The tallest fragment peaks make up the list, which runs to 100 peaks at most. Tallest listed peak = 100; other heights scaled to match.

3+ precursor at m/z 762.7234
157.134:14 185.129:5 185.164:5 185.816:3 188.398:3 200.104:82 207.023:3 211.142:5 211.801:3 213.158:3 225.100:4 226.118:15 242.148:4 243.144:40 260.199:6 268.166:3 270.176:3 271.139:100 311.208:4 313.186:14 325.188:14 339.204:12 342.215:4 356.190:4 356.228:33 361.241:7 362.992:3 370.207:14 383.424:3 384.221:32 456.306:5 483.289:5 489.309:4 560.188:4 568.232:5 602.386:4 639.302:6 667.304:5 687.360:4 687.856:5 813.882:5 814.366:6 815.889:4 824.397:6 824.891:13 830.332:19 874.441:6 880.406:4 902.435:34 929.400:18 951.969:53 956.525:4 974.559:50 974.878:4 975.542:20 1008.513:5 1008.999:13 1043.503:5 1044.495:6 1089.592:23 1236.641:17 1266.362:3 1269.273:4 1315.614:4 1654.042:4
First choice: AGAAIVGVNC(cam)HFDPSTSLQTIK
Est. probability: 99%
Next best: none
Molecular formula: C99H160N28O32S
Theoretical neutral mass: 2285.1474 Da
Bonds covered: 13 of 21
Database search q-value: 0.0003
Residues the ladder does not order: A1-A3, G7-V8, N9-C10, P14-S17, I21-K22
Peaks accounted for: int(AI-CO) (157.13), int(AI) (185.13), int(IV-CO) (185.16), b3 (200.10), int(IV) (213.16), int(LQ) (242.15), a4 (243.14), y2 (260.20), b4 (271.14), int(GAAI) (313.19), a5 (356.23), y3 (361.24), int(VGVN) (370.21), b5 (384.22), b6 (483.29), y4 (489.31), int(C(cam)HFD) (560.19), y5 (602.39), y12^2 (687.36), y12^2 13C (687.86), y14-NH3^2 (815.89), y14^2 (824.40), y16^2 (902.44), y17^2 (951.97), y9-H2O (956.53), y9 (974.56), y18^2 (1008.51), y10 (1089.59), y11 (1236.64)

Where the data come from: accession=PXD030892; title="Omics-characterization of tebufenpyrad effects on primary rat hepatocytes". organism=Rattus norvegicus. Recorded for this sample: treatment: vehicle (DMSO); dose: 0 µM (1% DMSO); time: 24 h. Digest: trypsin. Note that the instrument was Q Exactive.